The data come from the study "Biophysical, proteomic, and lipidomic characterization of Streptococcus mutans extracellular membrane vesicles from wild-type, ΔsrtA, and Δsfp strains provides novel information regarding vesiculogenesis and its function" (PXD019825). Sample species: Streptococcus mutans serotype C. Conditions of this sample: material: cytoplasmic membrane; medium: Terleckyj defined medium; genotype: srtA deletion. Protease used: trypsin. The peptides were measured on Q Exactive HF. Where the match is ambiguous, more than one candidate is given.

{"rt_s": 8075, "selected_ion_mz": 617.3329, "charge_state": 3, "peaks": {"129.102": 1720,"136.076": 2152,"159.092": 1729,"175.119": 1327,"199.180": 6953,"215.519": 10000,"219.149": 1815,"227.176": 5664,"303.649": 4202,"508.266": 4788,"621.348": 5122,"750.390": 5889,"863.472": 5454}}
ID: ILVFSDPSQIEIWFR
Match confidence: 90%
Cleavages seen: 6 of 14
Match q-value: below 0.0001
Protein's organism: Streptococcus mutans
Observed mass: 1848.977 Da
Residues whose order the peaks leave open: V3-Q9, W13-F14
Peak annotations: 175.12 (y1 +R), 508.27 (y3 +WF), 621.35 (y4 +I), 750.39 (y5 +E), 863.47 (y6 +I), 227.18 (b2 +IL), 199.18 (a2), 159.09 (immonium W)